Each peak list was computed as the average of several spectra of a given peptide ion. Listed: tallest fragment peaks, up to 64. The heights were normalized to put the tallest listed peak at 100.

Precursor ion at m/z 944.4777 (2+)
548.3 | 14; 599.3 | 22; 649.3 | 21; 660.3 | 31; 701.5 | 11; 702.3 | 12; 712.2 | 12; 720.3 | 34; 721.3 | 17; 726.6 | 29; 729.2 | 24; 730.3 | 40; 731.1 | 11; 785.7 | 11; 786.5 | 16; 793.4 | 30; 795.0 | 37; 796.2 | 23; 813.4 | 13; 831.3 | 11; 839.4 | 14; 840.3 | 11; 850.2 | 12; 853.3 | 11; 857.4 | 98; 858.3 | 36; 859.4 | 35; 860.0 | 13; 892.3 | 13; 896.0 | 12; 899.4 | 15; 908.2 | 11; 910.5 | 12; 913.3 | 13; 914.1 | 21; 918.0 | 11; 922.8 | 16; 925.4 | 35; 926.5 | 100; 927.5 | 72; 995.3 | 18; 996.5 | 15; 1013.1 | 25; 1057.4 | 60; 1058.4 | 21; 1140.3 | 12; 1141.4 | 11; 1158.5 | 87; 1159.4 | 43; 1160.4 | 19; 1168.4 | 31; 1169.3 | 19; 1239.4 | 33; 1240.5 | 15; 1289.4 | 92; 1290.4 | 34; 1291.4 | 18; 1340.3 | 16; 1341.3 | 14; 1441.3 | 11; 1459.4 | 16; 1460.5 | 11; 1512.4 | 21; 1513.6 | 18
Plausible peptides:
* GIEEGLMTTVHATTATQK - 99%
Molecular formula: C79H134N22O29S
Theoretical neutral mass: 1886.9408 Da
Stretches of unproven order: G1-E3, E4-L6, T9-V10, T14-K18
Marked peaks: 548.3 y5+; 599.3 b6+; 649.3 y6+; 712.2 b7-H2O+; 720.3 y7+; 721.3 y7+ M+1; 730.3 b7+; 795.0 y15++; 813.4 b8-H2O+; 831.3 b8+; 839.4 y8-H2O+; 857.4 y8+; 858.3 y8+ M+1; 1057.4 y10+; 1058.4 y10+ M+1; 1158.5 y11+; 1159.4 y11+ M+1; 1168.4 b11+; 1169.3 b11+ M+1; 1239.4 b12+; 1240.5 b12+ M+1; 1289.4 y12+; 1290.4 y12+ M+1

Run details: The sample under study is from Schizosaccharomyces pombe. Peptides were fragmented with CID. Fragment masses are of low resolution, good to about 0.5 m/z.